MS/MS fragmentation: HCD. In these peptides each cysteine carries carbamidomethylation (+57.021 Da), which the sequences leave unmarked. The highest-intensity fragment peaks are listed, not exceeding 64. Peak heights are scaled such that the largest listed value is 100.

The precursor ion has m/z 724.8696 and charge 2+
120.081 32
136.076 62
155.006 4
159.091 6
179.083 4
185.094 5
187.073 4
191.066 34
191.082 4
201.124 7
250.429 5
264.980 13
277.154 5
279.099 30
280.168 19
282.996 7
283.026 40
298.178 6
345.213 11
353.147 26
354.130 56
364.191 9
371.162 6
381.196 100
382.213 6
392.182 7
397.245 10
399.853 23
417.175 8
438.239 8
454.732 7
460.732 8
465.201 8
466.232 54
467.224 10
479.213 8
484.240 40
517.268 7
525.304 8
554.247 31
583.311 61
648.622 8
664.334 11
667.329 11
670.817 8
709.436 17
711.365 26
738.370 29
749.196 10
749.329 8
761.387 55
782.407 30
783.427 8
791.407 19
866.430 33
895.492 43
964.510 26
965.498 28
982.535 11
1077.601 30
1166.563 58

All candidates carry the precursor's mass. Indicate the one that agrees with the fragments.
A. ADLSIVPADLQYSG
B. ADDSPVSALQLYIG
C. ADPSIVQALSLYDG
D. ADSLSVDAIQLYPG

C, i.e. ADPSIVQALSLYDG.

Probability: 99%
Fragment assignments:
| m/z | ion |
|---|---|
| 136.076 | Imm-Y |
| 185.094 | internal-PS |
| 187.073 | b2 |
| 191.066 | y2 |
| 201.124 | internal-SI |
| 277.154 | internal-LY |
| 279.099 | internal-YD |
| 280.168 | internal-PSI-18 |
| 298.178 | internal-PSI |
| 353.147 | b4-18 |
| 354.130 | y3 |
| 364.191 | internal-SLY |
| 371.162 | b4 |
| 392.182 | internal-LYD |
| 397.245 | internal-PSIV |
| 466.232 | b5-18 |
| 479.213 | internal-SLYD |
| 484.240 | b5 |
| 525.304 | internal-PSIVQ |
| 554.247 | y5 |
| 583.311 | b6 |
| 667.329 | y6 |
| 711.365 | b7 |
| 738.370 | y7 |
| 782.407 | b8 |
| 866.430 | y8 |
| 895.492 | b9 |
| 964.510 | b10-18 |
| 965.498 | y9 |
| 982.535 | b10 |
| 1077.601 | b11-18 |